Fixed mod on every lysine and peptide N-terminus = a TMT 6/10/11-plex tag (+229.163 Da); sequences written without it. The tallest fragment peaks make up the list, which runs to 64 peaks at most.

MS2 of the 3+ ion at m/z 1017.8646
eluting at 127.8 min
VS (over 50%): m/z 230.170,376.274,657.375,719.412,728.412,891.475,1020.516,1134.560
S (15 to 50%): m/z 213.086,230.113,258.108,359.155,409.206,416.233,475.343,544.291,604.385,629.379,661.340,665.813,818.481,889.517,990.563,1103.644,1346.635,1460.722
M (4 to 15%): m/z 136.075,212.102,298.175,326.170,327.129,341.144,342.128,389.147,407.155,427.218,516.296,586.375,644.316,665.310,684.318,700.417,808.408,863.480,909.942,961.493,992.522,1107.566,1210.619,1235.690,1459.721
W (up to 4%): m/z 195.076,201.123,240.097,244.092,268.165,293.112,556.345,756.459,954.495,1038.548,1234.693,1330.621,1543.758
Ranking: {"GEQIAYENPDITQEMLTAVDEVK": 0.90}
PTMs: only the fixed ones
Precursor mass error: +6.4 ppm
Matched intensity: 88%
Cleavages seen: 18 of 22
Precursor neutral mass: 3050.572 Da
Residues the ladder does not order: G1-E2, P9-D10, T12-E14
Assignments:
136.075  imm. Y
212.102  int(NP)
213.086  int(PD)
230.113  int(TQ)
230.170  cleaved tag
240.097  int(EQ-H2O)
244.092  int(EN)
258.108  int(EQ)
293.112  int(YE)
326.170  int(PDI)
327.129  int(NPD)
341.144  int(ENP)
359.155  int(TQE)
376.274  y1
389.147  int(QEM)
407.155  int(YEN)
416.233  b2
427.218  int(PDIT)
475.343  y2
516.296  a3
544.291  b3
586.375  y3-H2O
604.385  y3
629.379  a4
657.375  b4
684.318  int(PDITQE)
700.417  a5
719.412  y4
728.412  b5
818.481  y5
863.480  a6
889.517  y6
891.475  b6
990.563  y7
992.522  a7
1020.516  b7
1103.644  y8
1134.560  b8
1234.693  y9
1346.635  b10
1459.721  b11
1460.722  b11 iso1

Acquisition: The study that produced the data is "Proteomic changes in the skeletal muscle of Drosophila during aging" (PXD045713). The biological material was derived from Drosophila melanogaster. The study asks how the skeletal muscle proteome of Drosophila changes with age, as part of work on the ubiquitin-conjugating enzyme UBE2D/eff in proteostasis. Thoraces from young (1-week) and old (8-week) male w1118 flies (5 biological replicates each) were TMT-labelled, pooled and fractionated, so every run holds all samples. Sample details: run type: fraction series; strain: w1118; material: thorax (skeletal muscle), male; mixed conditions: age 1 week and 8 weeks; fraction: 3. The sample was digested using trypsin. Precursors were fragmented using HCD; instrument: Orbitrap Fusion.